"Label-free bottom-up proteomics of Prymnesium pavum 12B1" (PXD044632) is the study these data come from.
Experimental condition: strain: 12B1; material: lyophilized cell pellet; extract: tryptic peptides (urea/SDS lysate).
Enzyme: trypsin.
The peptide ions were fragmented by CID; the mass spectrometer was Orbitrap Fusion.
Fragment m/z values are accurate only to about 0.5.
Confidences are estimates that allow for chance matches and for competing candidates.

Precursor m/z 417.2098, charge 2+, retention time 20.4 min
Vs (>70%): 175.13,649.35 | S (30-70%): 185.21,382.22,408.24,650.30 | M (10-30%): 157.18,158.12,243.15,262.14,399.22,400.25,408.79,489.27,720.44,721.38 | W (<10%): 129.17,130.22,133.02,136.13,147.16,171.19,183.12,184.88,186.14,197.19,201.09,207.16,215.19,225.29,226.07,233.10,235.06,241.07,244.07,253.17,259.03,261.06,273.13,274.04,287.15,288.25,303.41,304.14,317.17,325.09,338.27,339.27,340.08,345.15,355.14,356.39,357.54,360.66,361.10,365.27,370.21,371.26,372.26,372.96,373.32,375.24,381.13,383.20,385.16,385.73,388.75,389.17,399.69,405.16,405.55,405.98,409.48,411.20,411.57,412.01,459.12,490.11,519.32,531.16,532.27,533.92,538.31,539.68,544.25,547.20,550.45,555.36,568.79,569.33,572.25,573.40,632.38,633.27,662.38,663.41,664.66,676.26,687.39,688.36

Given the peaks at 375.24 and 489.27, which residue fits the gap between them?
The residue matching the gap of 114.03 is asparagine (N), residue mass 114.04.

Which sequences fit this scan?
LAC(+57.02)NIDK
Certainty: 0.99

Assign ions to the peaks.
y1 = 147.16 | y2 = 262.14 | y3 = 375.24 | y4 = 489.27 | y5 = 649.35 | y6 = 720.44 | b2 = 185.21 | b3 = 345.15 | b5 = 572.25 | b6 = 687.39 | y1-H2O = 129.17 | b5-NH3 = 555.36 | a2 = 157.18 | a3 = 317.17 | prec-H2O++ = 408.24 | y4 isotope = 490.11 | b5 isotope = 573.40 | y5 isotope = 650.30 | y6 isotope = 721.38